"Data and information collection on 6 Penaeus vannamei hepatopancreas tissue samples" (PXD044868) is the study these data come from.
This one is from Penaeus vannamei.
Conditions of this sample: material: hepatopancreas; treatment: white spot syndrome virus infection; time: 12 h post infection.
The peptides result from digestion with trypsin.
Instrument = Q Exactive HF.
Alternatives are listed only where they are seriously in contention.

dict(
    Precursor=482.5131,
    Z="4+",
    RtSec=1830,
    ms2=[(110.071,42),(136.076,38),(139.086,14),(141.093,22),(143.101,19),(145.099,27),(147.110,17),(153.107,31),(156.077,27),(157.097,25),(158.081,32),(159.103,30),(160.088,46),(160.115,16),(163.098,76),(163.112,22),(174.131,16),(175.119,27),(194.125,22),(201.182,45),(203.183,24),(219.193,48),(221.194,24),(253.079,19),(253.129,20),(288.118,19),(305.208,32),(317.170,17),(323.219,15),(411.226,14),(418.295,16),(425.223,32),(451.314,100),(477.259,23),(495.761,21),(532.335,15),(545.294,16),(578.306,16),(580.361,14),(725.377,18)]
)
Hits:
#1 (+304.21)-GDTFIVSEGHEK(+304.21) - 99%
Mods: an iTRAQ 8-plex tag on the N-terminus and an iTRAQ 8-plex tag on K12; Calculated mass: 1926.0308 Da; Explained intensity: 23%; Species: Penaeus vannamei; Precursor neutral mass: 1926.023 Da
Peak annotations:
  110.071 imm H
  451.314 y1
  477.259 b2
  495.761 y6 2+
  545.294 y7 2+
  578.306 b3
  580.361 y2
  725.377 b4